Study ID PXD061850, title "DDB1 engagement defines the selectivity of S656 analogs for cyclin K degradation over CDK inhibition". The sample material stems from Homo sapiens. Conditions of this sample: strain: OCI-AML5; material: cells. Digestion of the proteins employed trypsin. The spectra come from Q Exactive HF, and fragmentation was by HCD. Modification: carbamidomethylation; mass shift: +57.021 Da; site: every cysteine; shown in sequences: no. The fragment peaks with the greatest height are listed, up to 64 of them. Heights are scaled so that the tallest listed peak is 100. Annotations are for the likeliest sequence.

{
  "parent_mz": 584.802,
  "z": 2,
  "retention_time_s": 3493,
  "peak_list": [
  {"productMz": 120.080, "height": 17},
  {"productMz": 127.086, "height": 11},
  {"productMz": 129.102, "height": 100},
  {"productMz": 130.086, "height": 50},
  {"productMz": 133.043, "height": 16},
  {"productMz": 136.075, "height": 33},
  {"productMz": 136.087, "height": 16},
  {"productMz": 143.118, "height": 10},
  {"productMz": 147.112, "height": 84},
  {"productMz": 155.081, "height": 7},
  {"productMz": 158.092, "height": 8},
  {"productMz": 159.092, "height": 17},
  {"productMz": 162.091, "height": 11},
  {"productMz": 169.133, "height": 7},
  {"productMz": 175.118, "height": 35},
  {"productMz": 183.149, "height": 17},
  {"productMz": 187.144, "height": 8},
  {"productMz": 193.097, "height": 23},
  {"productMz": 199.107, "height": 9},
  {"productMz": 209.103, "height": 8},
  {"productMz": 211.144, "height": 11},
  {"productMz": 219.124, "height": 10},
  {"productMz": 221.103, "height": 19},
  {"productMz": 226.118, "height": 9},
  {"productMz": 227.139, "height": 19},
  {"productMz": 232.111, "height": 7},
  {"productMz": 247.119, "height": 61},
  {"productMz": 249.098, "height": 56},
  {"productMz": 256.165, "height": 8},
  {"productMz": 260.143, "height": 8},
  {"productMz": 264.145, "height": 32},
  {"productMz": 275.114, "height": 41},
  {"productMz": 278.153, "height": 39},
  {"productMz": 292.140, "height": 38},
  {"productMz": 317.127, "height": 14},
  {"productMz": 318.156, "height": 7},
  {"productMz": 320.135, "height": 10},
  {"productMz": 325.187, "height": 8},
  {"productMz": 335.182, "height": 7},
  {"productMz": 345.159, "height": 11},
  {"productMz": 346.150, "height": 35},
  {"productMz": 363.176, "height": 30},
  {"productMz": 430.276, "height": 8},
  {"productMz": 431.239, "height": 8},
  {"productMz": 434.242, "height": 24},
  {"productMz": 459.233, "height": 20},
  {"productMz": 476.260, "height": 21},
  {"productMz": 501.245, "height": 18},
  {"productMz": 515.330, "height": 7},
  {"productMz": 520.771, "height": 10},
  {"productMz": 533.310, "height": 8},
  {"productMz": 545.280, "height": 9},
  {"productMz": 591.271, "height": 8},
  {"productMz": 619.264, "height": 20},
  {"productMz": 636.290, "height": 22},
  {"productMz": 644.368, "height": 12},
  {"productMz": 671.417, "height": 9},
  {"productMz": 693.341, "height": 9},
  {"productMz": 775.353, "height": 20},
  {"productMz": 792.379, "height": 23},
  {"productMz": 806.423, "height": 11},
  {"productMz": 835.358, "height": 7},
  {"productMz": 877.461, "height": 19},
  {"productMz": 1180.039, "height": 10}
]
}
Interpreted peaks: 147.112 y1, 278.153 y2, 434.242 y4, 533.310 y5, 693.341 y6, 806.423 y7, 877.461 y8, 155.081 b1, 292.140 b2, 363.176 b3, 476.260 b4, 636.290 b5, 792.379 b7, 129.102 y1-H2O, 130.086 y1-NH3, 260.143 y2-H2O, 275.114 b2-NH3, 346.150 b3-NH3, 459.233 b4-NH3, 619.264 b5-NH3, 775.353 b7-NH3, 127.086 a1, 264.145 a2, 335.182 a3, 209.103 HA internal, 256.165 VGV internal, 317.127 CVG internal, 345.159 ALC internal, 133.043 Imm-C(cam)
Candidate peptides:
#1 [Delta:H(2)C(2)]-QHALCVGVMK - 0.55
Observed mass: 1167.589 Da